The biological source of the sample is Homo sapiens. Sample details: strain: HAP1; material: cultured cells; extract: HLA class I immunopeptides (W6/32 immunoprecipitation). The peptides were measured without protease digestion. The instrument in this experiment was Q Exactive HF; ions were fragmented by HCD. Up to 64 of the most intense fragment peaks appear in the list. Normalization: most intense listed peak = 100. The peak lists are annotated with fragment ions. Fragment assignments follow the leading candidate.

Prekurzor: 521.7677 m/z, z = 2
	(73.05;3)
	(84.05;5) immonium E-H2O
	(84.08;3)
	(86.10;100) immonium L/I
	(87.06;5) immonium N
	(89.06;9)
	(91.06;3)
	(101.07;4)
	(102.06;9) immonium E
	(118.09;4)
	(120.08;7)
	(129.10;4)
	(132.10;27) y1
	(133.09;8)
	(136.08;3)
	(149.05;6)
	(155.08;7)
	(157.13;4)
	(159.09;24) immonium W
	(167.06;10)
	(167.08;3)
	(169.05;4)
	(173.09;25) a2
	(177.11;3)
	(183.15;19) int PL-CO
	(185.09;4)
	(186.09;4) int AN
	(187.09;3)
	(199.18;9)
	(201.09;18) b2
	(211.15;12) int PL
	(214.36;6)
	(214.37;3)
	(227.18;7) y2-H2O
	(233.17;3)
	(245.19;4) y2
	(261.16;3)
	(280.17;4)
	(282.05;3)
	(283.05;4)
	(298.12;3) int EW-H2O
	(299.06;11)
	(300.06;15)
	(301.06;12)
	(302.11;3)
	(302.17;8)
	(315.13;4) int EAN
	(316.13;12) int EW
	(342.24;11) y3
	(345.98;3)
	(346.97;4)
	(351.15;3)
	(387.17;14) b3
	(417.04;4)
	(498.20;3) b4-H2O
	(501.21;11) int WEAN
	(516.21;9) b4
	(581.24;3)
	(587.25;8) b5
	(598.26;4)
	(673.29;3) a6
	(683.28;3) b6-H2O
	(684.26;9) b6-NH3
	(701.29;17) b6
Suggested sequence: AEWEANPLI
Estimated probability: 99%
Modified residues: none
Molecular formula: C48H71N11O15
Calculated mass: 1041.5131 Da
Share of listed intensity explained: 65%
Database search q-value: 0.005
Protein match: RPA-interacting protein (RPAIN, Q86UA6)
Residues: 128-136
Taxon: Homo sapiens
Observed mass: 1041.521 Da